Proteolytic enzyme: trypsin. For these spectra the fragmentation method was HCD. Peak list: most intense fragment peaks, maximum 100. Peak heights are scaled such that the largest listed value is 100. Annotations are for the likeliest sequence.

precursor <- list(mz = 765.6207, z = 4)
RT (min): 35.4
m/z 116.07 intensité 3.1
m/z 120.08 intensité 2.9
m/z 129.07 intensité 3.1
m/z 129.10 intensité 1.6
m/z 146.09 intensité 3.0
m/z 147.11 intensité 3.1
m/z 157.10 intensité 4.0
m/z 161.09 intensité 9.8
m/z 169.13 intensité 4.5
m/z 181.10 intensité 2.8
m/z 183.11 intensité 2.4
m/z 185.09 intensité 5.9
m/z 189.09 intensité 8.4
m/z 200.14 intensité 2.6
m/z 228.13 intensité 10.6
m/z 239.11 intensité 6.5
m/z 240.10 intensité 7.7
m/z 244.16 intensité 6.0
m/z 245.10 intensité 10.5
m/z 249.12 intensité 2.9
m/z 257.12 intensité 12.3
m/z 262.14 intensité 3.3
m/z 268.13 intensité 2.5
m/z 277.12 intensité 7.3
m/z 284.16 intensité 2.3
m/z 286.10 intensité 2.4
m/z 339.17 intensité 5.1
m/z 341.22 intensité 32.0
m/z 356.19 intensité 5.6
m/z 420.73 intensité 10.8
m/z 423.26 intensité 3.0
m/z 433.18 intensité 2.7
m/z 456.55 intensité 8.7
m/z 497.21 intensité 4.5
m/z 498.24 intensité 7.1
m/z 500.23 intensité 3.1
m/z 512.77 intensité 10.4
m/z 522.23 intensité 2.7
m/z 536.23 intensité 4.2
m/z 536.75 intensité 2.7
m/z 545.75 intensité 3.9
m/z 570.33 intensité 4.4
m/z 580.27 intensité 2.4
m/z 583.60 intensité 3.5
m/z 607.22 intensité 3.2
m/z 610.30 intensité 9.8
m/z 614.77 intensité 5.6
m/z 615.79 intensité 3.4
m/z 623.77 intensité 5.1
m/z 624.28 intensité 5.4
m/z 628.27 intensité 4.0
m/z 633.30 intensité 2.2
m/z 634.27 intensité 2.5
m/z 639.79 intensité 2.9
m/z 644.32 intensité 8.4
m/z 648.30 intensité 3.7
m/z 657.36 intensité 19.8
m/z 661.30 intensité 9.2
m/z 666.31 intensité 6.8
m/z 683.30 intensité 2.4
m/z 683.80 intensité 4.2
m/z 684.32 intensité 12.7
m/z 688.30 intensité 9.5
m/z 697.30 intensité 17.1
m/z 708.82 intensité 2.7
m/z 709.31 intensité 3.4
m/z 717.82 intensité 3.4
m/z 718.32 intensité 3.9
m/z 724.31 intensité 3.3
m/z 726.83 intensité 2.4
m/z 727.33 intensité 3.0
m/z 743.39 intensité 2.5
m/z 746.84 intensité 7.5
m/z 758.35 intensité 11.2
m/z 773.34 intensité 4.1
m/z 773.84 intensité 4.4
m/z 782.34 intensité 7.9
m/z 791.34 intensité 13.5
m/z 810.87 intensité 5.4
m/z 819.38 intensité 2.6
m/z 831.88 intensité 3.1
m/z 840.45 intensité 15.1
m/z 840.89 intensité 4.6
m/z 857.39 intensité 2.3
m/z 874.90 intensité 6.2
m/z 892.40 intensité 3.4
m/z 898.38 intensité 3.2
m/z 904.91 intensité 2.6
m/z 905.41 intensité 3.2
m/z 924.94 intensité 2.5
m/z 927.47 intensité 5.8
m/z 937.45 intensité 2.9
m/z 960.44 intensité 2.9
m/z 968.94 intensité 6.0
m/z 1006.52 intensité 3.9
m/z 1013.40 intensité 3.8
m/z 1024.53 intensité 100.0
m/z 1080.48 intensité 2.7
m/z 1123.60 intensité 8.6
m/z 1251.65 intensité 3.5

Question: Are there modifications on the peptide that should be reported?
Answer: Yes, the peptide has oxidation on M4.

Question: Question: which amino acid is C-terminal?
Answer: K, that is, lysine.

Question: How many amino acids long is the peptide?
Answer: Peptide length = 30 residues.

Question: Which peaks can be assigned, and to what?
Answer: 147.11 (y1) | 244.16 (y2) | 341.22 (y3) | 644.32 (y6) | 743.39 (y7) | 840.45 (y8) | 420.73 (y8(2+)) | 927.47 (y9) | 1024.53 (y10) | 512.77 (y10(2+)) | 1123.60 (y11) | 1251.65 (y12) | 189.09 (b2) | 433.18 (b4) | 724.31 (b7) | 1080.48 (b11) | 639.79 (b13(2+)) | 683.30 (b14(2+)) | 726.83 (b15(2+)) | 791.34 (b16(2+)) | 840.89 (b17(2+)) | 904.91 (b18(2+)) | 968.94 (b19(2+)) | 129.10 (y1-H2O) | 1006.52 (y10-H2O) | 268.13 (b3-H2O) | 580.27 (b12-H2O(2+)) | 717.82 (b15-H2O(2+)) | 782.34 (b16-H2O(2+)) | 831.88 (b17-H2O(2+)) | 960.44 (b19-NH3(2+)) | 161.09 (a2) | 157.10 (internal SP-CO) | 185.09 (internal SP) | 200.14 (internal VQ-CO) | 228.13 (internal VQ) | 245.10 (internal PM[Oxidation]) | 257.12 (internal QQ) | 284.16 (internal VPS) | 356.19 (internal VQQ) | 500.23 (internal PVSSE) | 536.23 (internal PM[Oxidation]PGH) | 718.32 (b15-H2O(2+) isotope) | 727.33 (b15(2+) isotope) | 905.41 (b18(2+) isotope)

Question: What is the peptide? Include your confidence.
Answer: TSPM[Oxidation]PGHPTASPTSSEVQQVPSPVSSEPPK
ID confidence: 0.99

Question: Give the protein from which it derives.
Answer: Receptor-type tyrosine-protein phosphatase-like N (PTPRN, Q16849), residues 405 to 434.

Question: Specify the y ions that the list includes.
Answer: y1, y2, y3, y6, y7, y8, y9, y10, y11 and y12.

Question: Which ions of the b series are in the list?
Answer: b2, b4, b7, b11, b13, b14, b15, b16, b17, b18 and b19.

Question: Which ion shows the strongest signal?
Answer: The signal at m/z 1024.53 corresponds to y10, namely the last 10 residues (PSPVSSEPPK), charge 1+.